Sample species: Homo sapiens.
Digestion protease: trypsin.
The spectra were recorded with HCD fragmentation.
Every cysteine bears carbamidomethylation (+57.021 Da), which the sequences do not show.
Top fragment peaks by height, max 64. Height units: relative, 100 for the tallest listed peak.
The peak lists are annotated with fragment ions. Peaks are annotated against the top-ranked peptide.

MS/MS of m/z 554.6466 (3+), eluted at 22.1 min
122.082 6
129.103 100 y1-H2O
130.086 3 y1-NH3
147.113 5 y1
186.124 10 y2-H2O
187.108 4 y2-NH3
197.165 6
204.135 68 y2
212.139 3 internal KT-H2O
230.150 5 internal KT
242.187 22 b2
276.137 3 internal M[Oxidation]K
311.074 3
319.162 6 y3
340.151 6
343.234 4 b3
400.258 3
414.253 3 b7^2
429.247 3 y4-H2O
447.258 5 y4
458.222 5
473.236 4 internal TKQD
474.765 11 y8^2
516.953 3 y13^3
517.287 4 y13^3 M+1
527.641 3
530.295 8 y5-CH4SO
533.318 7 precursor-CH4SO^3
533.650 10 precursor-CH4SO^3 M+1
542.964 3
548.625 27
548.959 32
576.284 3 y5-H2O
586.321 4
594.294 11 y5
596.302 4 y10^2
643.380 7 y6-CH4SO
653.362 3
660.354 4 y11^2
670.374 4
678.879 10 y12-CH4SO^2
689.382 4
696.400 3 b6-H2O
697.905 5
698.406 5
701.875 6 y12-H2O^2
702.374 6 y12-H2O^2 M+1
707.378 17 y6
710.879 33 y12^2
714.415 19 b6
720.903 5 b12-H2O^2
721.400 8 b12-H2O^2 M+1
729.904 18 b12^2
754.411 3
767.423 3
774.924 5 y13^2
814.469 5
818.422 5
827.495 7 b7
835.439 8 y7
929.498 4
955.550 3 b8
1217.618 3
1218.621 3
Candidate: IKTKQDIQIM[Oxidation]KDGK [high]
PTMs: oxidation on M10
Chemical formula: C71H128N20O23S
Precursor mass error: -0.1 ppm
Protein's organism: Homo sapiens
Precursor neutral mass: 1660.918 Da